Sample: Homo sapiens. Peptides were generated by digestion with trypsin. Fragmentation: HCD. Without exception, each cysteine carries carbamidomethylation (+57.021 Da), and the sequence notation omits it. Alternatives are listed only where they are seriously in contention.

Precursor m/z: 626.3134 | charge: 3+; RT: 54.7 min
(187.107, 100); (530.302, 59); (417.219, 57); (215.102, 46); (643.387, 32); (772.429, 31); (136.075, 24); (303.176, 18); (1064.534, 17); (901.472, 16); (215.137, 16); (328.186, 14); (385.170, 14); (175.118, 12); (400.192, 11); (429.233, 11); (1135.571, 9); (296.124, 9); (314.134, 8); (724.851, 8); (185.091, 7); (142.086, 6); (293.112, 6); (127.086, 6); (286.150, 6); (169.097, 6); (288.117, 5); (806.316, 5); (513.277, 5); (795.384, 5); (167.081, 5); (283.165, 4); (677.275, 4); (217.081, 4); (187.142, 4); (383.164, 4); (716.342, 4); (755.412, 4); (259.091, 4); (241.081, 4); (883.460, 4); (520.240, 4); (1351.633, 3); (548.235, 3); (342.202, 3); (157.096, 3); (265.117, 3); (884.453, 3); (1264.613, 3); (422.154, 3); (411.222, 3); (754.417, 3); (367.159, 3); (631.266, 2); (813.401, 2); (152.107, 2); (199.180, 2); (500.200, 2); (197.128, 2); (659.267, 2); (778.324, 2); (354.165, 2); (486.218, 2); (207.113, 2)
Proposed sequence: DVLTPSEAYEELLNQR
ID confidence: 99%
Molecular formula: C81H129N21O30
Intensity explained: 91%
Bonds covered: 14 of 15
Protein: Centrosome and spindle pole-associated protein 1 (CSPP1, Q1MSJ5)
Taxon: Homo sapiens
Measured neutral mass: 1875.918 Da
Fragment matches:
136.075,Imm-Y
157.096,int. PS-CO
167.081,int. PS-H2O
175.118,y1
185.091,int. PS
187.107,a2
187.142,int. LT-CO
197.128,int. LT-H2O
215.102,b2
215.137,int. LT
217.081,int. SE
241.081,int. EE-H2O
259.091,int. EE
265.117,int. YE-CO
286.150,y2-NH3
288.117,int. SEA
293.112,int. YE
296.124,int. PSE-H2O
303.176,y2
314.134,int. PSE
328.186,b3
385.170,int. PSEA
400.192,y3-NH3
411.222,b4-H2O
417.219,y3
422.154,int. YEE
429.233,b4
513.277,y4-NH3
530.302,y4
548.235,int. PSEAY
643.387,y5
677.275,int. PSEAYE
716.342,y12-NH3++
724.851,y12++
754.417,y6-H2O
772.429,y6
795.384,b8-H2O
813.401,b8
883.460,y7-H2O
884.453,y7-NH3
901.472,y7
1064.534,y8
1135.571,y9
1264.613,y10
1351.633,y11